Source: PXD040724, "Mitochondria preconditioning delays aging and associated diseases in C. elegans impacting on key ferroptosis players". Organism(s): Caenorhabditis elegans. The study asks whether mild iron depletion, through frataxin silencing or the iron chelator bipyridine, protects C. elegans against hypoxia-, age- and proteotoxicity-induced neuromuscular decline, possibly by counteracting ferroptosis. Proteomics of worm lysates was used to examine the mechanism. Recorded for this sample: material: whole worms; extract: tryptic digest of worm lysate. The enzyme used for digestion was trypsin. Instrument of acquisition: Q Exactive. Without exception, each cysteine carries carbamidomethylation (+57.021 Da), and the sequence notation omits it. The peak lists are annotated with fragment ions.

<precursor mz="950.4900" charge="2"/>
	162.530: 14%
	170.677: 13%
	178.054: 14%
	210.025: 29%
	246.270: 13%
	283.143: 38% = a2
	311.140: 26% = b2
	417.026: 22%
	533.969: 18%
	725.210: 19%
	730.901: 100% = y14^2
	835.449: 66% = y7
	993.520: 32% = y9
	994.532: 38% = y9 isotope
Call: YFEPSGLLSAPHAFHVK (probable)
PTMs: none; Monoisotopic mass: 1898.9679 Da; Precursor mass error: -1.3 ppm; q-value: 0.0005; Protein match: Probable ATP-citrate synthase (acly-1, P53585); Residues: 18-34; Species: Caenorhabditis elegans; Residues the ladder does not order: Y1-F2, P4-L8, S9-A10, P11-K17